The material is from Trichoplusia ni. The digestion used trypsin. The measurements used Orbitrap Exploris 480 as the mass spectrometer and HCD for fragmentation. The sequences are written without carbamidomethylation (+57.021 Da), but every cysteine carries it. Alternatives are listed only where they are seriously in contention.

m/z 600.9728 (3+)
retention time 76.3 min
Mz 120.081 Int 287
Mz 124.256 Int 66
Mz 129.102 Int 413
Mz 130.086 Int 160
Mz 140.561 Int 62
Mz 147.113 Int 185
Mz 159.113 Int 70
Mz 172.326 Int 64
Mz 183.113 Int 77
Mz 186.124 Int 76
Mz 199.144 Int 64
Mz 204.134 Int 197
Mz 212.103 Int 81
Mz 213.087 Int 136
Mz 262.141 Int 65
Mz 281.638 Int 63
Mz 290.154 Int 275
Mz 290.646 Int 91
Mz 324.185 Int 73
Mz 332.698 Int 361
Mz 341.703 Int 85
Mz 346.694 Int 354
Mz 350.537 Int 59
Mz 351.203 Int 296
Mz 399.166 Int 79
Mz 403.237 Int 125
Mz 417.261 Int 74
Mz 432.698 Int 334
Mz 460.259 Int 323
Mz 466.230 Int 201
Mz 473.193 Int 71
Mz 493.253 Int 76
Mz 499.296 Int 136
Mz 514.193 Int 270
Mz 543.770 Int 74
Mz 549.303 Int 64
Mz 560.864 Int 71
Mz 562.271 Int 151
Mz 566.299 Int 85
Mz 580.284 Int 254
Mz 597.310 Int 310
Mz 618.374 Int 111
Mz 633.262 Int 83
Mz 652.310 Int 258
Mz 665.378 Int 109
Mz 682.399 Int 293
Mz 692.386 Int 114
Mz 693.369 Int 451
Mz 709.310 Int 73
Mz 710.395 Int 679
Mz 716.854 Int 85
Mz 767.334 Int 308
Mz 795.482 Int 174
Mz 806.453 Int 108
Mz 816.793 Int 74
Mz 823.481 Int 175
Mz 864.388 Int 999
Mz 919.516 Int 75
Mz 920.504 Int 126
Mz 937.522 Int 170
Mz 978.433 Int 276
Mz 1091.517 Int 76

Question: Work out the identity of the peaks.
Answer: 147.113 = y1, 204.134 = y2, 351.203 = y3, 466.230 = y4, 652.310 = y5, 767.334 = y6, 864.388 = y7, 432.698 = y7^2, 978.433 = y8, 1091.517 = y9, 597.310 = b5, 710.395 = b6, 823.481 = b7, 937.522 = b8, 129.102 = y1-18, 130.086 = y1-17, 186.124 = y2-18, 493.253 = b4-17, 580.284 = b5-17, 290.154 = b5-18^2, 290.646 = b5-17^2, 692.386 = b6-18, 693.369 = b6-17, 346.694 = b6-18^2, 806.453 = b7-17, 403.237 = b7-18^2, 919.516 = b8-18, 920.504 = b8-17, 460.259 = b8-18^2, 566.299 = b10-18^2, 716.854 = b12-18^2, 682.399 = a6, 795.482 = a7, 212.103 = internal NP, 213.087 = internal PD, 399.166 = internal PDW, 514.193 = internal PDWD, 120.081 = imm(F)

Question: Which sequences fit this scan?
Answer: QPRQSIINPDWDFGK
Match probability: 99%

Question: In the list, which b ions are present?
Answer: b5, b6, b7 and b8.

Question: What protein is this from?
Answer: Vesicle-fusing ATPase (LOC113502529, A0A7E5WHV4), residues 203 to 217.

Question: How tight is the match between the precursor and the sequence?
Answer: Calc. m/z 600.9724, error +0.6 ppm.

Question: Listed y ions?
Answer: y1, y2, y3, y4, y5, y6, y7, y8 and y9.